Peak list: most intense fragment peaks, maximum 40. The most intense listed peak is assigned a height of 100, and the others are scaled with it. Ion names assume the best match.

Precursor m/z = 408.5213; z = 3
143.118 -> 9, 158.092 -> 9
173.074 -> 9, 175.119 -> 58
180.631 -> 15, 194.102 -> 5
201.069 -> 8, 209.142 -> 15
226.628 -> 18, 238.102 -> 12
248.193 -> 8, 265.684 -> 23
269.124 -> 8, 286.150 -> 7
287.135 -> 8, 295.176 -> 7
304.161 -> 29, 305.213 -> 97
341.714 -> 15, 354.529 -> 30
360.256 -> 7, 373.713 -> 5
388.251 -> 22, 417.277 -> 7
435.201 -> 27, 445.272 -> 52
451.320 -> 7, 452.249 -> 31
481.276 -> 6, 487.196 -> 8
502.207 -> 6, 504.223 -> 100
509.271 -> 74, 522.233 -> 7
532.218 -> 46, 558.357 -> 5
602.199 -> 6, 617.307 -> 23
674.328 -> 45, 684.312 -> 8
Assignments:
* 175.119 = y1 +R
* 304.161 = y2 +E
* 435.201 = y3 +M
* 602.199 = y4 +S(+79.97)
* 452.249 = b1 +(+304.21)-M(+15.99)
* 509.271 = b2 +G
* 158.092 = y1-NH3
* 286.150 = y2-H2O
* 287.135 = y2-NH3
* 504.223 = y4-H3PO4
* 617.307 = y5-H3PO4
* 674.328 = y6-H3PO4
* 445.272 = b2-CH4SO
* 558.357 = b3-CH4SO
* 481.276 = a2
* 305.213 = whole tag
Peptide matches:
1. (+304.21)-M(+15.99)GLS(+79.97)MER - confident, 99%
Modified residues: a TMTpro tag on the N-terminus, oxidation on M1 and phosphorylation on S4
Monoisotopic mass: 1222.5412 Da
Error: +0.7 ppm
Intensity explained: 66%
Cleavages seen: 6 of 6
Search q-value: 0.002
Protein match: Heterogeneous nuclear ribonucleoprotein M (HNRNPM, P52272)
Protein positions: 525-531
Organism: Homo sapiens
Observed mass: 1222.542 Da
Residues the ladder does not order: none

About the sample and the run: Organism: Homo sapiens. Experimental condition: run type: fraction series; extract: Fe-NTA phosphopeptide enrichment; fraction: 4. Digestion of the proteins employed trypsin. MS/MS on Orbitrap Ascend, fragmentation by HCD.